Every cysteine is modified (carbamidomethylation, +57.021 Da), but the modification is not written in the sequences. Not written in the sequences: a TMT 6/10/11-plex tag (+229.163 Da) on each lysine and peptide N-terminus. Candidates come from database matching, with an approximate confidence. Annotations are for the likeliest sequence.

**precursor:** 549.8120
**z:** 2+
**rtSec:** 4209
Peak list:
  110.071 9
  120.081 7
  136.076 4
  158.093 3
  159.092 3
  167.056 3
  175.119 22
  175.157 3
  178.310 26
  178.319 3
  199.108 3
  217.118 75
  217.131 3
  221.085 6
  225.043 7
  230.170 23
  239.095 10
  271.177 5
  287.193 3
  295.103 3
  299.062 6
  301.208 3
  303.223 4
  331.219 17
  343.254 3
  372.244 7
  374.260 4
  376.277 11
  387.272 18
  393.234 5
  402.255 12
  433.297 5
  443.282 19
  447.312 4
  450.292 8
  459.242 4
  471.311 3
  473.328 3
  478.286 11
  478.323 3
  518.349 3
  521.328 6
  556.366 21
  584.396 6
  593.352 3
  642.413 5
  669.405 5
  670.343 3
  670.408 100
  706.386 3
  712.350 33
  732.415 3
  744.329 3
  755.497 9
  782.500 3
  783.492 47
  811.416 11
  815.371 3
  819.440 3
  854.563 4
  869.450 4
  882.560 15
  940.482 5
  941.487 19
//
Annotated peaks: immonium F (120.081) | immonium Y (136.076) | y1-NH3 (158.093) | y1 (175.119) | cleaved tag (230.170) | y2-NH3 (271.177) | y3 (387.272) | b1 (393.234) | y6 (706.386) | b4 (712.350) | b5 (811.416)
Proposed peptide: YFGDVLR 85%
PTMs: only the fixed ones
Chemical formula: C49[13C]4H80N11[15N]O13
Precursor mass error: +2.0 ppm
Explained intensity: 20%
Bonds covered: 4 of 6
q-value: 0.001
Measured neutral mass: 1097.609 Da

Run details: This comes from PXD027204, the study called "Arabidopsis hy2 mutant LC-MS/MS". The biological material was derived from Arabidopsis thaliana. Conditions of this sample: strain: Col-4; material: seedlings; genotype: wild type; medium: half-strength Murashige and Skoog, 1% sucrose, agar; fraction: 5. Proteins were subjected to digestion with trypsin. Tandem mass spectra were obtained on Orbitrap Fusion Lumos by means of HCD fragmentation.